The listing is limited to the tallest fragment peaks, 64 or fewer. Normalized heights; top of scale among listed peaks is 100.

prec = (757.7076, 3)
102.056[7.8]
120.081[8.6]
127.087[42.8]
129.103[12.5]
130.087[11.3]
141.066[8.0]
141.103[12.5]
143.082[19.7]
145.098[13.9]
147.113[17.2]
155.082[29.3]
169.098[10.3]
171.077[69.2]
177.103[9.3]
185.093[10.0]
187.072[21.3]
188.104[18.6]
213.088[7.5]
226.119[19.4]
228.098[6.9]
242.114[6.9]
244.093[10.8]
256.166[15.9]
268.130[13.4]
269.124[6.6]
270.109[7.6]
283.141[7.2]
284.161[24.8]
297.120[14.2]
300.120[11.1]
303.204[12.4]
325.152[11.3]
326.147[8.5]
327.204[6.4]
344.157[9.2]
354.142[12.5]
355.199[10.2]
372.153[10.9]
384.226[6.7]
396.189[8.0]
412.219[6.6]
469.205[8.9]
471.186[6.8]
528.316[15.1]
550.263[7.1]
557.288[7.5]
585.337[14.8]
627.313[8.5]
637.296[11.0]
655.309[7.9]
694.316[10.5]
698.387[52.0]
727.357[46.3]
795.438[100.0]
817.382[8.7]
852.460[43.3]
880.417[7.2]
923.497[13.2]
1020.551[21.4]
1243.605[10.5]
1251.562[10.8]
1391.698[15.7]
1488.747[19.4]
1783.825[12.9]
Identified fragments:
- 147.113: y1 +K
- 303.204: y3 +GV
- 528.316: y5 +PQ
- 585.337: y6 +G
- 698.387: y7 +P[+15.9949]
- 795.438: y8 +P
- 852.460: y9 +G
- 923.497: y10 +A
- 1020.551: y11 +P
- 1391.698: y16
- 1488.747: y17 +P
- 187.072: b2 +GE
- 244.093: b3 +G
- 372.153: b5 +GA
- 655.309: b8 +P[+15.9949]GI
- 880.417: b11 +AGP
- 1251.562: b16
- 129.103: y1-H2O
- 130.087: y1-NH3
- 354.142: b5-H2O
- 637.296: b8-H2O
- 344.157: a5
- 627.313: a8
- 127.087: int(GP-CO)
- 141.103: int(PA-CO)
- 143.082: int(P[+15.9949]G-CO)
- 155.082: int(GP)
- 169.098: int(PA)
- 171.077: int(P[+15.9949]G)
- 185.093: int(AP[+15.9949])
- 226.119: int(PQ)
- 228.098: int(P[+15.9949]GG)
- 242.114: int(GAP[+15.9949])
- 268.130: int(GPP[+15.9949])
- 283.141: int(GPQ)
- 284.161: int(P[+15.9949]GI)
- 325.152: int(GPP[+15.9949]G)
- 355.199: int(AP[+15.9949]GI)
- 396.189: int(P[+15.9949]GPQ)
- 412.219: int(P[+15.9949]GIAG)
- 469.205: int(PP[+15.9949]GGSG)
- 550.263: int(PP[+15.9949]GPQG)
- 102.056: immonium E
Candidate sequences:
  GEGGAP[+15.9949]GIAGPP[+15.9949]GGSGPAGPP[+15.9949]GPQGVK - 75%

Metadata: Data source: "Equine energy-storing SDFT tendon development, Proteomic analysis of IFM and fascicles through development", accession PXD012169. Source organism: Equus caballus. Conditions of this sample: material: superficial digital flexor tendon interfascicular matrix; time: 0-1 month. For digestion, trypsin was used. MS instrument: Q Exactive.